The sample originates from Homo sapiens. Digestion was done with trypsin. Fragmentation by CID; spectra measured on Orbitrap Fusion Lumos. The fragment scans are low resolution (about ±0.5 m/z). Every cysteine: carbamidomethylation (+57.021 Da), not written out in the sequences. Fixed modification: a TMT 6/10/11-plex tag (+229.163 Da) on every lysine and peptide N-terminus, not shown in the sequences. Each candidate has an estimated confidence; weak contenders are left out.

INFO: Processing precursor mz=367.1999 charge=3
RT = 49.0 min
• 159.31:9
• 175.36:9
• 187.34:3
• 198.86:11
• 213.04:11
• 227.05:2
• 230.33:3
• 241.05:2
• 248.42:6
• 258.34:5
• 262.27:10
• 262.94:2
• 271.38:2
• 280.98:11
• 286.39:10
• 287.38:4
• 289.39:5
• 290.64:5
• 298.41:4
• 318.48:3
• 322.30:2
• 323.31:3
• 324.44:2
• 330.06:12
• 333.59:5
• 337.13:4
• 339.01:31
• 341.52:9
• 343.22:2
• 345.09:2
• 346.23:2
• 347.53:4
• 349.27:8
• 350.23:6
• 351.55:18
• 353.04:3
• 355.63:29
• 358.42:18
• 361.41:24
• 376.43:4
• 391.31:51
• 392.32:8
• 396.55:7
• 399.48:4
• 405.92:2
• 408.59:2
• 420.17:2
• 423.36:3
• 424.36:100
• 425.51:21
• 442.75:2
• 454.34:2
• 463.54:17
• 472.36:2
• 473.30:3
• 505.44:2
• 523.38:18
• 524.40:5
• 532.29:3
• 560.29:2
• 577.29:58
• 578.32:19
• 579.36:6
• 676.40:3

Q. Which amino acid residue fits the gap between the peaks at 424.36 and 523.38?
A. With a residue mass of 99.07, valine (V) matches the gap of 99.02.

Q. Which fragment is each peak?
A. y3 +TDR at 391.31, y4 +W at 577.29, y4^2 at 289.39, y5 +V at 676.40, y5^2 at 339.01, b2 +GH at 424.36, b2^2 at 213.04, b3 +V at 523.38, b3^2 at 262.27, b4^2 +W at 355.63, b5^2 +T at 405.92, b6^2 +D at 463.54, p-H2O^3 at 361.41, imm W at 159.31, y3 isotope at 392.32, b2 isotope at 425.51, b3 isotope at 524.40, y4 isotope at 578.32

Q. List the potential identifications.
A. GHVWTDR [very strong]

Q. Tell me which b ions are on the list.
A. b2, b3, b4, b5 and b6.

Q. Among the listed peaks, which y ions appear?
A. y3, y4 and y5.